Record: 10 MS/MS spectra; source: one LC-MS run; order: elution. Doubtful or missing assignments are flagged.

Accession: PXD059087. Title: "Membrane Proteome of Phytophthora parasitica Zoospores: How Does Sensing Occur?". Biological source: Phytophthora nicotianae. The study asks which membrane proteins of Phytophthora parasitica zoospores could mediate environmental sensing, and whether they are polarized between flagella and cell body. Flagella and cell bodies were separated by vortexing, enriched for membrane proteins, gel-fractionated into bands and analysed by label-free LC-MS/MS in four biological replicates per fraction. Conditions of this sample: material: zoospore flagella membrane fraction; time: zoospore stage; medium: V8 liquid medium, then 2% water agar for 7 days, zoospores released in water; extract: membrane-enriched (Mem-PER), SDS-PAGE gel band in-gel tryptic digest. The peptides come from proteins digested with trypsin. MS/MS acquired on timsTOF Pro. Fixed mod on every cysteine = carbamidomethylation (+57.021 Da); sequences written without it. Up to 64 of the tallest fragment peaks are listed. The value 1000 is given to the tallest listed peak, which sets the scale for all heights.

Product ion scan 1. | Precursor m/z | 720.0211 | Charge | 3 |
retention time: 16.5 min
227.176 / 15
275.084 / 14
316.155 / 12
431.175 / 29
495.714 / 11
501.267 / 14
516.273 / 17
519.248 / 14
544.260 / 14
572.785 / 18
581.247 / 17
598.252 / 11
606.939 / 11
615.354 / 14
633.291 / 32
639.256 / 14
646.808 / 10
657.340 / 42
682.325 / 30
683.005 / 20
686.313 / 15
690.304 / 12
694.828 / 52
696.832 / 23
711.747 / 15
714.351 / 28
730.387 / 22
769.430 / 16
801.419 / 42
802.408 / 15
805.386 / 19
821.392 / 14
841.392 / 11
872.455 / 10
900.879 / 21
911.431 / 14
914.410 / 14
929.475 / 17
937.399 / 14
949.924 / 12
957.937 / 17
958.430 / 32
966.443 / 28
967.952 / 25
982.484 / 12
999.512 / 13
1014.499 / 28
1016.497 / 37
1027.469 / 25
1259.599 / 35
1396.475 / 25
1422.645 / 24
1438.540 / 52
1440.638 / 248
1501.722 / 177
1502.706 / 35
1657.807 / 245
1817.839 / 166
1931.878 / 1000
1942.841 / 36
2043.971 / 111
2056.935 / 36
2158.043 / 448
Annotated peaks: b2+ (227.176), int(NC) (275.084), int(NCGV) (431.175), y11++ (572.785), y5+ (615.354), b6+ (657.340), y19+++ (682.325), y13-NH3++ (686.313), y13++ (694.828), precursor-NH3+++ (714.351), y6+ (730.387), y7+ (801.419), y8+ (872.455), y9+ (929.475), b18++ (957.937), y18++ (966.443), b9+ (1014.499), y10+ (1016.497), y12+ (1259.599), y14+ (1501.722), y16+ (1657.807), y17+ (1817.839), y18+ (1931.878), precursor+ (2158.043)
Interpretation: IINCGVLEDQSGAADKNEPK 0.99

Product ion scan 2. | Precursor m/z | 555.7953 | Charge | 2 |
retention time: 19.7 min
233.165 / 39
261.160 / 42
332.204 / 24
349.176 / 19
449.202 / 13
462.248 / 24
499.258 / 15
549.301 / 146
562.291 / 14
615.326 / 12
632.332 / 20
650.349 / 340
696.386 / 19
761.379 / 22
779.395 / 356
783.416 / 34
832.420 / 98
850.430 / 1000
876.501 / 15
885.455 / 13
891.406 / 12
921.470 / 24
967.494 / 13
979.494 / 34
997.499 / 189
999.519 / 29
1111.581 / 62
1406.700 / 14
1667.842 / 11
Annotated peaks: a2+ (233.165), b2+ (261.160), int(FAET) (449.202), y9++ (499.258), y5+ (549.301), b5+ (562.291), y6-H2O+ (632.332), y6+ (650.349), y7-H2O+ (761.379), y7+ (779.395), y8-H2O+ (832.420), y8+ (850.430), y9-H2O+ (979.494), y9+ (997.499)
Interpretation: LFAETSLSSR 0.99

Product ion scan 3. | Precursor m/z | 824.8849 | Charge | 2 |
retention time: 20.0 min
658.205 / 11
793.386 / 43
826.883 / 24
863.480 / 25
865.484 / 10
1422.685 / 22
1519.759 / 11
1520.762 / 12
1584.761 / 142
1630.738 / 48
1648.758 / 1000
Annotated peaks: b6+ (658.205), y7+ (863.480), y12+ (1422.685), precursor+ (1648.758)
Interpretation: [Gln->pyro-Glu]-QDNDDSKPLLM[Oxidation]VM[Oxidation]K 0.60

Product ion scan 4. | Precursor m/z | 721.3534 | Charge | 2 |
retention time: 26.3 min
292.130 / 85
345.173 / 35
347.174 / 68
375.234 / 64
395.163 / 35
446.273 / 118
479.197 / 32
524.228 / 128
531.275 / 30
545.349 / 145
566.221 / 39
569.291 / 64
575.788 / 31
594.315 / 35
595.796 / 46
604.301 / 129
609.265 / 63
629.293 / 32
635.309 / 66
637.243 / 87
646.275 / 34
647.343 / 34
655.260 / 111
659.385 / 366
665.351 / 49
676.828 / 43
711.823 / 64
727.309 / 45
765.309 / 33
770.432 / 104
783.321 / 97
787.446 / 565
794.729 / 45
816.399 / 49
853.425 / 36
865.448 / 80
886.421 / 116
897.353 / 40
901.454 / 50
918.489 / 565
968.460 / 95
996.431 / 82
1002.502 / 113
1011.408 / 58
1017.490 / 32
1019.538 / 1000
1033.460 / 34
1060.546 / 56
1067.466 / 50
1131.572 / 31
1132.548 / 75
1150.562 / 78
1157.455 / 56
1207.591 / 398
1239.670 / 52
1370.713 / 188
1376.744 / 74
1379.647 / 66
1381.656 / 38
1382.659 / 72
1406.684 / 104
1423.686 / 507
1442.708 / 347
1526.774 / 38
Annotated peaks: b3+ (292.130), y3+ (375.234), y4+ (446.273), y5+ (545.349), y10++ (575.788), y11-NH3++ (595.796), y11++ (604.301), b6-H2O+ (637.243), b6+ (655.260), y6+ (659.385), y12-H2O++ (676.828), b7-H2O+ (765.309), b7+ (783.321), y7+ (787.446), b8+ (897.353), y8-NH3+ (901.454), y8+ (918.489), b9+ (996.431), y9-NH3+ (1002.502), y9+ (1019.538), b10+ (1067.466), y10-H2O+ (1132.548), y10+ (1150.562), y11+ (1207.591)
Interpretation: AYGMTMQNVASIR 0.99

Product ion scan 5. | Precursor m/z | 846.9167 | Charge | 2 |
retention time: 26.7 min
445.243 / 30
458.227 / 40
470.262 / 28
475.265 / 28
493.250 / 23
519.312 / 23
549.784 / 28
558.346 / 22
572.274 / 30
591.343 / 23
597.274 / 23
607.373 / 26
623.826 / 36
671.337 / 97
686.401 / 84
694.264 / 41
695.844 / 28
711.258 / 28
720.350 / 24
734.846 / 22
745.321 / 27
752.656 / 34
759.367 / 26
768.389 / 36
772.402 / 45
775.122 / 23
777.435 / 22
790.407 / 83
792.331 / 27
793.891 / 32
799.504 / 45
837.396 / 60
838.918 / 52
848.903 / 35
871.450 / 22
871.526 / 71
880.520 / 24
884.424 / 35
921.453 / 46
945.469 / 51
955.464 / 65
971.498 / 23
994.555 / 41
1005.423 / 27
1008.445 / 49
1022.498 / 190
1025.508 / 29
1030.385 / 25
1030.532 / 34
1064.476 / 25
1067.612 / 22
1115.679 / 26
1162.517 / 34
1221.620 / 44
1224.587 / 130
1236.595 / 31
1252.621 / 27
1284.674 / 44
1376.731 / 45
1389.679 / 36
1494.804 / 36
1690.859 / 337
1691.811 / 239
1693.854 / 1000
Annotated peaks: b5+ (458.227), y4+ (475.265), b6+ (572.274), b7+ (671.337), y14-NH3++ (759.367), y7-H2O+ (772.402), y7+ (790.407), y8+ (921.453), y9+ (1022.498)
Interpretation: SALGENVTMTDVVSNR 0.90

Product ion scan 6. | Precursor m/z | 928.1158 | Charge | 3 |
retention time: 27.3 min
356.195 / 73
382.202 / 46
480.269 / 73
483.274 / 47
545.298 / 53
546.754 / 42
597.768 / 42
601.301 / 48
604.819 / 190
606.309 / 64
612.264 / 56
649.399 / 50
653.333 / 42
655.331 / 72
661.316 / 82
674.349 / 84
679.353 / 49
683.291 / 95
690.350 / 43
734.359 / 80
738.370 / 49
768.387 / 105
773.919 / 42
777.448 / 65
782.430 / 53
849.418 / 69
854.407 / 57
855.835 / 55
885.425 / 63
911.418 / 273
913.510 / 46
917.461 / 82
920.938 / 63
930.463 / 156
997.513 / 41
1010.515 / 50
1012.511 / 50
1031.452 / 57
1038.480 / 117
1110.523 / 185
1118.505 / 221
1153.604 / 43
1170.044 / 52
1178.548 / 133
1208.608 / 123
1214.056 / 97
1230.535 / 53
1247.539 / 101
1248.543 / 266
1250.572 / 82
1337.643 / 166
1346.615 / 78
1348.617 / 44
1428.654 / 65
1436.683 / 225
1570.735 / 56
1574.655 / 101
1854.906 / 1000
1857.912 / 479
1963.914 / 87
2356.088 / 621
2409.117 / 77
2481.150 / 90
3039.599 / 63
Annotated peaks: b4+ (356.195), y5+ (545.298), int(PVDNGE) (612.264), y6-H2O+ (655.331), b8+ (738.370), y9+ (1031.452), b11+ (1038.480), y10+ (1118.505), y22-NH3++ (1170.044), y22++ (1178.548), b13+ (1208.608), y23++ (1214.056), y11-NH3+ (1230.535), y11+ (1247.539), b14+ (1337.643), y12+ (1346.615), y13-NH3+ (1428.654), b15+ (1436.683), b20-H2O+ (1963.914), y22+ (2356.088), y23-H2O+ (2409.117), y24-NH3+ (2481.150)
Interpretation: NAVAAPVDNGEAVEVVESDDQQTEAPK 0.90

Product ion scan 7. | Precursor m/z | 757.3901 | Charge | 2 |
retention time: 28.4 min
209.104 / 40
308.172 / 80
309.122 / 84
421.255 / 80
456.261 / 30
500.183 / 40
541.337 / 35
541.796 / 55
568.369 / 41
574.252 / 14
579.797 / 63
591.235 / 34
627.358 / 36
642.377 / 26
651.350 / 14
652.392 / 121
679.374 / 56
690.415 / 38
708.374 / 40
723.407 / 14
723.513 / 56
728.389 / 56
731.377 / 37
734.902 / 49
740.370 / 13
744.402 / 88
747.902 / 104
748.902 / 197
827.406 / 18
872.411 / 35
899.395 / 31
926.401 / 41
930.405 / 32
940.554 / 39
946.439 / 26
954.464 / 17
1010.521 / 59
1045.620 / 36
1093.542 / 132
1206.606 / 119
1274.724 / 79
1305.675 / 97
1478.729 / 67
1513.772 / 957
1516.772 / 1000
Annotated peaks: b2+ (209.104), b3+ (308.172), b4+ (421.255), b7+ (740.370), y7-NH3+ (872.411), y8+ (946.439), y10+ (1206.606), y11+ (1305.675), precursor+ (1513.772)
Interpretation: AHVLFGDYYTSLK 0.90

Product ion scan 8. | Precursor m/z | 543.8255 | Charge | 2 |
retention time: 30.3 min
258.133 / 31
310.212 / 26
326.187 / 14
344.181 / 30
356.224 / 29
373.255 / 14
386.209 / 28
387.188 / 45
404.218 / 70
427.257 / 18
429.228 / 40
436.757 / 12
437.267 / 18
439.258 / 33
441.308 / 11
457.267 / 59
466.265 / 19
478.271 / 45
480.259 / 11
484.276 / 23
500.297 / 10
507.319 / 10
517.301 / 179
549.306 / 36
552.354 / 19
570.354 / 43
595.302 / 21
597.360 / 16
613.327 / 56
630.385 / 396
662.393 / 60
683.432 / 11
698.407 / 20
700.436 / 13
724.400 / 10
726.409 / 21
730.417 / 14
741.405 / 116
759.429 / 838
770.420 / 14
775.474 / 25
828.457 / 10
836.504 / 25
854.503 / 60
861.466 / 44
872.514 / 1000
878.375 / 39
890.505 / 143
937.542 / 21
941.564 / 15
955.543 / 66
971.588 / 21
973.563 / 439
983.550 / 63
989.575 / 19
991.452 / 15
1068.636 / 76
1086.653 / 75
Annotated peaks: b3-H2O+ (310.212), int(TIE) (344.181), y3-H2O+ (386.209), y3-NH3+ (387.188), y3+ (404.218), y7++ (436.757), b4-H2O+ (439.258), b4+ (457.267), int(ELLQ) (484.276), y4+ (517.301), b5+ (570.354), y5+ (630.385), b6+ (683.432), y6+ (759.429), y7-H2O+ (854.503), y7+ (872.514), y8-H2O+ (955.543), y8+ (973.563), precursor+ (1086.653)
Interpretation: LTIELLQEK 0.99
Probable second peptide in the scan: VVDLLAPYAK, 2+, precursor 544.82. Ions: b4+ (427.257), y4+ (478.271), y5+ (549.306), y6+ (662.393), y7+ (775.474), y8+ (890.505), y9+ (989.575)

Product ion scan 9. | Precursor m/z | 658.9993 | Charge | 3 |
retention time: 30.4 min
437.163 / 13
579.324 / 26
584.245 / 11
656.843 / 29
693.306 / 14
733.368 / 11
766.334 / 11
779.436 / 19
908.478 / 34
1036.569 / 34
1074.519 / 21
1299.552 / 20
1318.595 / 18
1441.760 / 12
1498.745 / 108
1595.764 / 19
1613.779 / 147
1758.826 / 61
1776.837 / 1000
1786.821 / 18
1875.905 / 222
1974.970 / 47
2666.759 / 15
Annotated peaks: y5+ (579.324), y11++ (656.843), y7+ (779.436), y8+ (908.478), y9+ (1036.569), y13+ (1498.745), y14-H2O+ (1595.764), y14+ (1613.779), y15-H2O+ (1758.826), y15+ (1776.837), y16+ (1875.905), precursor+ (1974.970)
Interpretation: VVYDGEFEKESLGEFVK 0.99

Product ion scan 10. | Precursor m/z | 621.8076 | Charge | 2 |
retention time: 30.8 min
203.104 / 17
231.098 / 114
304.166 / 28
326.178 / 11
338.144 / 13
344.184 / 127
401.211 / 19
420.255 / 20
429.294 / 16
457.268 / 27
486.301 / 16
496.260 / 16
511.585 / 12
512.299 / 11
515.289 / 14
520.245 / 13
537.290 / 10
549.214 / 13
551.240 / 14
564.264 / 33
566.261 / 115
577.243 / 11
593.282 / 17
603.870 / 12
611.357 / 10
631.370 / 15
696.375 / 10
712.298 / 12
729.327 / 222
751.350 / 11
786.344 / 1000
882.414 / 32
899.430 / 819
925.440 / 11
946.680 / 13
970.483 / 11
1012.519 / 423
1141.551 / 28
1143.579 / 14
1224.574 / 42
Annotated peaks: a2+ (203.104), b2+ (231.098), y2+ (304.166), b3-H2O+ (326.178), b3+ (344.184), b4+ (457.268), y4+ (566.261), y5-NH3+ (712.298), y5+ (729.327), y6+ (786.344), y7-NH3+ (882.414), y7+ (899.430), y8+ (1012.519), y9+ (1141.551)
Interpretation: TEILGYFDER 0.99